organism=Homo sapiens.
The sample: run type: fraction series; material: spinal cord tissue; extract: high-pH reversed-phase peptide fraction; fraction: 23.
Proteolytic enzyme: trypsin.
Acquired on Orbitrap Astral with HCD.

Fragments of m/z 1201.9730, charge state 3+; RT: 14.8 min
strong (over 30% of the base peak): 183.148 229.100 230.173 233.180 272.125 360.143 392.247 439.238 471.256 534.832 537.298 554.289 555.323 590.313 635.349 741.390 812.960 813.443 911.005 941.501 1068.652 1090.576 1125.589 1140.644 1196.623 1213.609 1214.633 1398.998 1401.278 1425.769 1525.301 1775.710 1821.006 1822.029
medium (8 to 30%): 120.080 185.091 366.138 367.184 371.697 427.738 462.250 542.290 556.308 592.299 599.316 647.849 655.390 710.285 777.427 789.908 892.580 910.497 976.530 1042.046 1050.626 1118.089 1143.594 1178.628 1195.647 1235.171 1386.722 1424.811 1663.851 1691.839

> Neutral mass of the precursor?
3602.897 Da, from (m/z − 1.00728) × 3.

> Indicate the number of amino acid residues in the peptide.
26 residues long.

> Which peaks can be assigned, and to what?
  360.143 int(PMM)
  392.247 b1
  439.238 int(PLPM)
  537.298 b2-H2O
  635.349 y5
  655.390 y8^2
  741.390 b3
  777.427 y10^2
  812.960 y11^2
  911.005 y13^2
  941.501 b5
  976.530 y14^2
  1042.046 y15^2
  1050.626 y6-NH3
  1090.576 y16^2
  1125.589 b7-H2O
  1143.594 b7
  1195.647 y18^2
  1196.623 b8-H2O
  1214.633 b8
  1424.811 y9
  1525.301 y24^2
  1821.006 y13

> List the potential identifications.
[+304.2071]-SYWLSTTAPLPMMPVAEDEIK[+304.2071]PYISR (0.99)